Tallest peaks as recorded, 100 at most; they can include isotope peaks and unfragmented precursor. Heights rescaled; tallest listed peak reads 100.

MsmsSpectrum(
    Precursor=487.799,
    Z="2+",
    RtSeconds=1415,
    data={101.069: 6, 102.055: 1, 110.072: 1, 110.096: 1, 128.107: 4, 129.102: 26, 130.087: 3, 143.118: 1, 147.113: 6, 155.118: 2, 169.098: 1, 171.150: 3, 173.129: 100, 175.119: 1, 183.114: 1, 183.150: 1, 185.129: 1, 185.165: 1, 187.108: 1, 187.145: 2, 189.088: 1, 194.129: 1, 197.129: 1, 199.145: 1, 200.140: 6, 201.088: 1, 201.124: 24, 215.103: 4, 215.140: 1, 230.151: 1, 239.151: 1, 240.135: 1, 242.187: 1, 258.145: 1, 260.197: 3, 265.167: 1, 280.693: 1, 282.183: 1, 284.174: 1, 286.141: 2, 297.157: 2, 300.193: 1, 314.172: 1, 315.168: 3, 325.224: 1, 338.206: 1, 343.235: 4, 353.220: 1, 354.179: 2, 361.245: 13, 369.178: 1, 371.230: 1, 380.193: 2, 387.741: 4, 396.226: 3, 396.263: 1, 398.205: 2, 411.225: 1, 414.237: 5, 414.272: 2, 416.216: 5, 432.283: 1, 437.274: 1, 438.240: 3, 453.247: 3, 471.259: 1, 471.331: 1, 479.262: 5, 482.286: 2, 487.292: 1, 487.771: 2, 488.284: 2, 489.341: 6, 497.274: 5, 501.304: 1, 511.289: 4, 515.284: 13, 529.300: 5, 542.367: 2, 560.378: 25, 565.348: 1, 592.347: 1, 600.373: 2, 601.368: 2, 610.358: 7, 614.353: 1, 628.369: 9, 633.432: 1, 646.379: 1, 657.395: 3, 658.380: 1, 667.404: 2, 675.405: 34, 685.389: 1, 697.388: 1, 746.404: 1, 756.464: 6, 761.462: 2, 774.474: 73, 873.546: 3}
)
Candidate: TVVDAKTLK
Confidence: 99%
Alternative assignments: none
Mods: none
Elemental formula: C43H79N11O14
Share of listed intensity explained: 75%
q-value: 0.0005
Protein's organism: Homo sapiens
Measured neutral mass: 973.583 Da
Identified fragments: 129.102 (y1-H2O), 130.087 (y1-NH3), 147.113 (y1), 171.150 (internal VV-CO), 173.129 (a2), 183.114 (b2-H2O), 187.108 (internal VD-CO), 187.145 (internal TL-CO), 197.129 (internal TL-H2O), 199.145 (internal VV), 200.140 (internal AK), 201.124 (b2), 215.103 (internal VD), 215.140 (internal TL), 230.151 (internal KT), 242.187 (y2-H2O), 260.197 (y2), 280.693 (y5++), 282.183 (b3-H2O), 286.141 (internal VDA), 300.193 (b3), 314.172 (internal VVD), 315.168 (internal DAK), 338.206 (y6++), 343.235 (y3-H2O), 361.245 (y3), 387.741 (y7++), 414.237 (internal VDAK), 414.272 (internal AKTL), 416.216 (internal DAKT), 437.274 (y8++), 471.331 (y4-H2O), 542.367 (y5-H2O), 560.378 (y5), 614.353 (b6), 657.395 (y6-H2O), 658.380 (y6-NH3), 675.405 (y6), 697.388 (b7-H2O), 756.464 (y7-H2O), 774.474 (y7), 873.546 (y8)

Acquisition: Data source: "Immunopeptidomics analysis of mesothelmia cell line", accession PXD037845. Species sampled: Homo sapiens. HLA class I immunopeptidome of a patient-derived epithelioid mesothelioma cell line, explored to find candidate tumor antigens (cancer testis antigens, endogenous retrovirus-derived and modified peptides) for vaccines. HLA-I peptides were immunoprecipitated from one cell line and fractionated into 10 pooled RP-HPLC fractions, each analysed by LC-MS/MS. Sample preparation did not include digestion with a protease. The spectra were recorded on Orbitrap Fusion.